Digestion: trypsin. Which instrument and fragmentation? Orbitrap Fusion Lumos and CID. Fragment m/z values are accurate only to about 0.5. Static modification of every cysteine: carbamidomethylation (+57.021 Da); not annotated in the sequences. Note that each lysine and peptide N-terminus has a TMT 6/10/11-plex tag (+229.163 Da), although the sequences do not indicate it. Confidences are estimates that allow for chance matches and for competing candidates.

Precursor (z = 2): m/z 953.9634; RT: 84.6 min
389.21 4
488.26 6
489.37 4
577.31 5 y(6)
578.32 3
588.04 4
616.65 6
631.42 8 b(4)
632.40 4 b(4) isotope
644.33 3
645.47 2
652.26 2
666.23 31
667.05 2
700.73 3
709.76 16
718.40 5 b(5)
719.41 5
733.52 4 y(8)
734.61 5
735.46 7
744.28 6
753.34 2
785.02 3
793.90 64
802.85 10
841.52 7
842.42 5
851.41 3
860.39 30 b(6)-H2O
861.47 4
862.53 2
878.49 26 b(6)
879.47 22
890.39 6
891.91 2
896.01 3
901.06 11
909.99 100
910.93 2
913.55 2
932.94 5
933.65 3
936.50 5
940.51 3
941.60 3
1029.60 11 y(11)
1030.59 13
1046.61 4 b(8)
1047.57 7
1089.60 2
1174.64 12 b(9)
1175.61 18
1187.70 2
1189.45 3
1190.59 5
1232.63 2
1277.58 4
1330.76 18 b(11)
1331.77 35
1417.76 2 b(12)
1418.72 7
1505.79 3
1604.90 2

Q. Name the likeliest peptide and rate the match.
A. AACVSCPAQGVSSVDVA
Probability correct: 0.99

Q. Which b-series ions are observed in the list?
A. b4, b5, b6, b8, b9, b11 and b12.